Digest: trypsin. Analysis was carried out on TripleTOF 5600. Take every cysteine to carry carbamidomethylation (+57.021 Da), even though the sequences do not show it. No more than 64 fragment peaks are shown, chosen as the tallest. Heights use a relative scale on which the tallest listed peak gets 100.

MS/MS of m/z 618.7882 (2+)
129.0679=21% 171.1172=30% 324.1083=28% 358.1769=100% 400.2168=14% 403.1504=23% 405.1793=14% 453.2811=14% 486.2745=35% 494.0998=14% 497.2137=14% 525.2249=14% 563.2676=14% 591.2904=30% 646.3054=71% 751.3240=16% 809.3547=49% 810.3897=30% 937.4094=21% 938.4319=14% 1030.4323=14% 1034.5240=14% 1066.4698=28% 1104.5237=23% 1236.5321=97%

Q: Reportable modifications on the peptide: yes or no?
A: None.

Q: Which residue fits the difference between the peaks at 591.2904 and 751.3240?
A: Spacing 160.0336 -> cysteine (C) with carbamidomethylation, residue mass 160.0306.

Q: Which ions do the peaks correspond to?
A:
- 358.1769: y4
- 486.2745: y5 +K
- 646.3054: y6 +C
- 809.3547: y7 +Y
- 405.1793: y7 2+
- 937.4094: y8 +Q
- 1066.4698: y9 +E
- 171.1172: b2 +GI
- 591.2904: b5 +EQY
- 751.3240: b6 +C
- 1104.5237: b10
- 525.2249: y9-NH3 2+
- 129.0679: internal GA

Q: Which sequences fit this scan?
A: GIEQYCKPGAN
Match confidence: near certain

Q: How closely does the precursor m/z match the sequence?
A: Referenced to the computed m/z of 618.7875, the error is +1.1 ppm.

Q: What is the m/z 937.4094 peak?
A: m/z 937.4094 is due to y8, that is, the last 8 residues (QYCKPGAN), charge 1+.

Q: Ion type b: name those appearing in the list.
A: b2, b5, b6 and b10.

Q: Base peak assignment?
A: The peak at m/z 358.1769 is y4: the last 4 residues (PGAN), charge 1+.